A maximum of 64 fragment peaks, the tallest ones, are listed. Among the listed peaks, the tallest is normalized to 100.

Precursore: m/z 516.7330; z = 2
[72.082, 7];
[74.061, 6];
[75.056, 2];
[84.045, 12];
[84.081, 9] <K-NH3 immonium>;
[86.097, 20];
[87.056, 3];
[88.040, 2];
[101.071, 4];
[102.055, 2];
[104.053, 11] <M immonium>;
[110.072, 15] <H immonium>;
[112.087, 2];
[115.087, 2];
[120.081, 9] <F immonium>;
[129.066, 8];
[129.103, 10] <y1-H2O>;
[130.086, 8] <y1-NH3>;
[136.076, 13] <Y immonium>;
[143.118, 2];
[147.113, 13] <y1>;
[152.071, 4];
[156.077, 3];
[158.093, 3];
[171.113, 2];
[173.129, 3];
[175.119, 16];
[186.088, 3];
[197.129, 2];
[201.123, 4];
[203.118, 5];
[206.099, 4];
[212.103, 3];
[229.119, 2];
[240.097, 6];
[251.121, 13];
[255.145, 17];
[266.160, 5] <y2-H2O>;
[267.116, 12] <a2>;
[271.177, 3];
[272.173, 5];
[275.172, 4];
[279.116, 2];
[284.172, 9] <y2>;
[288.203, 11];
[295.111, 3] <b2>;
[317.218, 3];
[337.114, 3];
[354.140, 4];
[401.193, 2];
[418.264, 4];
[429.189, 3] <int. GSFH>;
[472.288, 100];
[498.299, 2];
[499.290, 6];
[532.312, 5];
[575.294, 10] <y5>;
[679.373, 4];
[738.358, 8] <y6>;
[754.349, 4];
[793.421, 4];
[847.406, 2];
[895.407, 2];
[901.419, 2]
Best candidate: M(+15.99)FYGSFHK (firm)
Monoisotopic mass: 1031.4535 Da
Precursor mass error: -2.0 ppm
Explained intensity: 29%
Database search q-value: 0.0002
Precursor neutral mass: 1031.451 Da
Order not shown by the fragments: M1-F2, G4-F6

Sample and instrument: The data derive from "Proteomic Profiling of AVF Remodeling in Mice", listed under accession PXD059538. Organism of origin: Mus musculus. Sample conditions: material: inferior vena cava tissue; time: postoperative day 7. The digest was prepared with trypsin. Mass spectrometer used: Q Exactive HF.